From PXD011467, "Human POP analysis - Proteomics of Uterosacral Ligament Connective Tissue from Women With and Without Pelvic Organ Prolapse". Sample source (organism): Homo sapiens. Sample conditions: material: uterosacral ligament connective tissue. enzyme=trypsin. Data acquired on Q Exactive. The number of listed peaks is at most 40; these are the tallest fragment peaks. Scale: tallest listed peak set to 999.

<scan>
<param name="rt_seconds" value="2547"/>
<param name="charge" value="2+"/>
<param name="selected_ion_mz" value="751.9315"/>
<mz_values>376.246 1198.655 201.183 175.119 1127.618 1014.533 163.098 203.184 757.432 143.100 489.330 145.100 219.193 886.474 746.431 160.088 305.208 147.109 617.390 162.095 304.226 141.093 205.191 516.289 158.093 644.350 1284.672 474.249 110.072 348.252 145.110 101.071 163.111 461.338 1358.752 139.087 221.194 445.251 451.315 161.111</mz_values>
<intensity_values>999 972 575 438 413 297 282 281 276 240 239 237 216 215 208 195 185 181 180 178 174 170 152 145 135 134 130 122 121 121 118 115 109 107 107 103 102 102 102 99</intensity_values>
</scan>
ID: [iTRAQ8plex]-ALQELQAAQAR (secure)
Molecular formula: C57[13C]7H111N20[15N]O20; Share of listed intensity explained: 44%; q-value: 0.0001; Protein: KN motif and ankyrin repeat domain-containing protein 2 (KANK2, Q63ZY3); Order taken from the database: A8-A10
Identified fragments: Q immonium = 101.071, y1-NH3 = 158.093, y1 = 175.119, a1 = 348.252, b1 = 376.246, y4 = 445.251, a2 = 461.338, b2 = 489.330, y5 = 516.289, b3 = 617.390, y6 = 644.350, b4 = 746.431, y7 = 757.432, y8 = 886.474, y9 = 1014.533, y10 = 1127.618